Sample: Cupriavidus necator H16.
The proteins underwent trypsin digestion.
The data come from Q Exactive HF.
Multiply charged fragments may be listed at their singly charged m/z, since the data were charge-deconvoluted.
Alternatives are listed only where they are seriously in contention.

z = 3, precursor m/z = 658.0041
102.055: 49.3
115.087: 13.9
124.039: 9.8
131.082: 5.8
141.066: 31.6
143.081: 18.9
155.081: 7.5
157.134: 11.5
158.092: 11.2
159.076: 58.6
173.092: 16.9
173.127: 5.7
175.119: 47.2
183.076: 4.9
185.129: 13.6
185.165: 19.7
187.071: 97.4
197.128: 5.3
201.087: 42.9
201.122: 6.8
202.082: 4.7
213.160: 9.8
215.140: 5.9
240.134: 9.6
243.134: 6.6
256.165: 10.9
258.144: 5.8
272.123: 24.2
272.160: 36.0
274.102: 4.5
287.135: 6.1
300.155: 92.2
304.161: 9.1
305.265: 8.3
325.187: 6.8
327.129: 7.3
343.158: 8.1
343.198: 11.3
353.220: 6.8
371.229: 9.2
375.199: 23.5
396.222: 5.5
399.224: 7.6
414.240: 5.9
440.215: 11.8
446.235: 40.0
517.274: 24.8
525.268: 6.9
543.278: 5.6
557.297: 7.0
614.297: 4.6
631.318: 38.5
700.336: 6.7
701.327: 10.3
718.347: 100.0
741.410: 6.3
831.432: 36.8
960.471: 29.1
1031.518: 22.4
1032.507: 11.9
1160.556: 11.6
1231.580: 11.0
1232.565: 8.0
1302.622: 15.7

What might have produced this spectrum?
GELVSAIAAEAELSNAAAER (0.99)

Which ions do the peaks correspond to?
imm E at 102.055, internal AA-CO at 115.087, internal AA at 143.081, internal AI-CO at 157.134, y1-NH3 at 158.092, a2 at 159.076, internal AE-CO at 173.092, internal LS-CO at 173.127, y1 at 175.119, internal AE-H2O at 183.076, internal AI at 185.129, internal LV-CO at 185.165, b2 at 187.071, internal AE at 201.087, internal LS at 201.122, internal SN at 202.082, internal LV at 213.160, internal EL-CO at 215.140, internal VSA-H2O at 240.134, internal EL at 243.134, internal AIA at 256.165, internal VSA at 258.144, internal AAE at 272.123, a3 at 272.160, y2-NH3 at 287.135, b3 at 300.155, y2 at 304.161, internal SAIA at 343.198, a4 at 371.229, y3 at 375.199, b4 at 399.224, y4 at 446.235, y5 at 517.274, b6 at 557.297, y6 at 631.318, y7-H2O at 700.336, y7-NH3 at 701.327, y7 at 718.347, b8 at 741.410, y8 at 831.432, y9 at 960.471, y10 at 1031.518, y11 at 1160.556, y12 at 1231.580, y13 at 1302.622